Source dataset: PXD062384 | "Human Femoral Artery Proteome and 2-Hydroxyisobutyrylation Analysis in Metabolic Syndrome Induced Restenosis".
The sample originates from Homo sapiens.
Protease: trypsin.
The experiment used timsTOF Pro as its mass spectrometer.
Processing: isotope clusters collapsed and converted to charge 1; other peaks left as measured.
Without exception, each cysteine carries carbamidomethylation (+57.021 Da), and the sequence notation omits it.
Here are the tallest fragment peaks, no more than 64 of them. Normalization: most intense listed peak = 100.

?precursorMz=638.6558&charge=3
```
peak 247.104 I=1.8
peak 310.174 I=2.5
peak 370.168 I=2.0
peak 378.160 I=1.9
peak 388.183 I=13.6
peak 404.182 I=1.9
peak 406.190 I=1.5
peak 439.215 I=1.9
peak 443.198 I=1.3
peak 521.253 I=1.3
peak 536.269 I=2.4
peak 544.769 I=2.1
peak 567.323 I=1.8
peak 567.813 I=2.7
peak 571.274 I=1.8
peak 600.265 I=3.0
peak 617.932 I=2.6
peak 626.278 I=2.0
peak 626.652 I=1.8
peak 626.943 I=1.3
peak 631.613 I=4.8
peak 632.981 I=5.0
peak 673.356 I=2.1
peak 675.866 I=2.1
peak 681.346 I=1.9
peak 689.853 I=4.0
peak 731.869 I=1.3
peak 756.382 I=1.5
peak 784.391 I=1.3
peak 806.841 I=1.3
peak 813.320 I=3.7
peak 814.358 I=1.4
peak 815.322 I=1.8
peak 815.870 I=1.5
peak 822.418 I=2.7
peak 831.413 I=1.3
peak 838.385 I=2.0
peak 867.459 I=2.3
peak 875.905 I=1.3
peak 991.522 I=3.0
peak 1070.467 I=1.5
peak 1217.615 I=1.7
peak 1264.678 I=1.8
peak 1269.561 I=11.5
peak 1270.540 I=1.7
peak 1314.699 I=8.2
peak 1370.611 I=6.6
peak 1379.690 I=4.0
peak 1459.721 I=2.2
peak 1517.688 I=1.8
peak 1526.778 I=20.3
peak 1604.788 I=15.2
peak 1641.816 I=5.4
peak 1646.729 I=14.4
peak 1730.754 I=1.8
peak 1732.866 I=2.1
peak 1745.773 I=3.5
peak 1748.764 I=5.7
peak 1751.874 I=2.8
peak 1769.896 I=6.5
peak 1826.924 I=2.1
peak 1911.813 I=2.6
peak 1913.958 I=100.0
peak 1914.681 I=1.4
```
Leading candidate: SGKDPN(deam)HFRPAGLPEKY, probability 98%
Mods: deamidation on N6
Chemical formula: C86H128N24O26
Precursor error: +1.3 ppm
Intensity explained: 62%
Species: Homo sapiens
Neutral mass: 1912.946 Da
Fragment matches:
```
peak 247.104 I=1.8 unassigned
peak 310.174 I=2.5 y2
peak 370.168 I=2.0 b4-H2O
peak 378.160 I=1.9 unassigned
peak 388.183 I=13.6 b4
peak 404.182 I=1.9 unassigned
peak 406.190 I=1.5 unassigned
peak 439.215 I=1.9 y3
peak 443.198 I=1.3 unassigned
peak 521.253 I=1.3 unassigned
peak 536.269 I=2.4 y4
peak 544.769 I=2.1 unassigned
peak 567.323 I=1.8 unassigned
peak 567.813 I=2.7 unassigned
peak 571.274 I=1.8 unassigned
peak 600.265 I=3.0 b6
peak 617.932 I=2.6 unassigned
peak 626.278 I=2.0 unassigned
peak 626.652 I=1.8 unassigned
peak 626.943 I=1.3 unassigned
peak 631.613 I=4.8 unassigned
peak 632.981 I=5.0 precursor-NH3³⁺
peak 673.356 I=2.1 unassigned
peak 675.866 I=2.1 unassigned
peak 681.346 I=1.9 b13-NH3²⁺
peak 689.853 I=4.0 b13²⁺
peak 731.869 I=1.3 unassigned
peak 756.382 I=1.5 unassigned
peak 784.391 I=1.3 unassigned
peak 806.841 I=1.3 unassigned
peak 813.320 I=3.7 unassigned
peak 814.358 I=1.4 unassigned
peak 815.322 I=1.8 unassigned
peak 815.870 I=1.5 unassigned
peak 822.418 I=2.7 unassigned
peak 831.413 I=1.3 unassigned
peak 838.385 I=2.0 unassigned
peak 867.459 I=2.3 unassigned
peak 875.905 I=1.3 unassigned
peak 991.522 I=3.0 unassigned
peak 1070.467 I=1.5 unassigned
peak 1217.615 I=1.7 unassigned
peak 1264.678 I=1.8 unassigned
peak 1269.561 I=11.5 unassigned
peak 1270.540 I=1.7 unassigned
peak 1314.699 I=8.2 y11
peak 1370.611 I=6.6 unassigned
peak 1379.690 I=4.0 unassigned
peak 1459.721 I=2.2 unassigned
peak 1517.688 I=1.8 unassigned
peak 1526.778 I=20.3 y13
peak 1604.788 I=15.2 b15
peak 1641.816 I=5.4 y14
peak 1646.729 I=14.4 unassigned
peak 1730.754 I=1.8 unassigned
peak 1732.866 I=2.1 b16
peak 1745.773 I=3.5 unassigned
peak 1748.764 I=5.7 unassigned
peak 1751.874 I=2.8 y15-H2O
peak 1769.896 I=6.5 y15
peak 1826.924 I=2.1 y16
peak 1911.813 I=2.6 unassigned
peak 1913.958 I=100.0 precursor
peak 1914.681 I=1.4 unassigned
```